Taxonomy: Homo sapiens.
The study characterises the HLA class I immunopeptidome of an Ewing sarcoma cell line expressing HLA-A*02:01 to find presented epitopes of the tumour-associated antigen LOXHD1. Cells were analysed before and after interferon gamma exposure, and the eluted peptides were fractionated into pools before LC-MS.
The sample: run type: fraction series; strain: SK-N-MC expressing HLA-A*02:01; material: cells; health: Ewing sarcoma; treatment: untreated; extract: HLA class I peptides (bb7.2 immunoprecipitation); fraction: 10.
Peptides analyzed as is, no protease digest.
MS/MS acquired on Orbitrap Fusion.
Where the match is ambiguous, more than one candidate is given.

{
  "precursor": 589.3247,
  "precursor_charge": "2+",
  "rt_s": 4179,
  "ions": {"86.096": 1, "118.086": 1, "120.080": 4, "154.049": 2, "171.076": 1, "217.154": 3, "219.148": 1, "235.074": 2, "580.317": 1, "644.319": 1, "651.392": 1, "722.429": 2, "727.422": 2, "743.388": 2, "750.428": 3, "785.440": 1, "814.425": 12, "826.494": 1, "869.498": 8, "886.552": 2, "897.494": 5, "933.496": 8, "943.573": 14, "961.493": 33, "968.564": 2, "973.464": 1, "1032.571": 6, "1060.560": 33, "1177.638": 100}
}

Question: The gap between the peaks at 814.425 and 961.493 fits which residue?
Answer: The match is phenylalanine (F): gap 147.068, residue mass 147.068.

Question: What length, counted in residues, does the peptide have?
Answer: The peptide has 11 residues.

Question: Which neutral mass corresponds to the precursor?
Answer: 1176.635 Da, which is the difference m/z − 1.00728 multiplied by 2.

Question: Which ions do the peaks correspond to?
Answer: 118.086 = y1 +V, 217.154 = y2 +V, 886.552 = y8, 943.573 = y9 +G, 235.074 = b2 +SM[+15.9949], 644.319 = b6, 743.388 = b7 +V, 814.425 = b8 +A, 961.493 = b9 +F, 1060.560 = b10 +V, 171.076 = b2-CH4SO, 750.428 = b8-CH4SO, 897.494 = b9-CH4SO, 933.496 = a9, 1032.571 = a10, 580.317 = precursor-H2O 2+, 1177.638 = precursor, 120.080 = immonium F

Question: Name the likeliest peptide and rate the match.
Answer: SM[+15.9949]GPVRVAFVV
How sure: 0.99
Other possibilities: nothing close

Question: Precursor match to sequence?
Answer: Computed m/z 589.3235, giving +2.0 ppm error.

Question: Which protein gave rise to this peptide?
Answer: CCN family member 2 (CCN2, P29279), residues 5 to 15.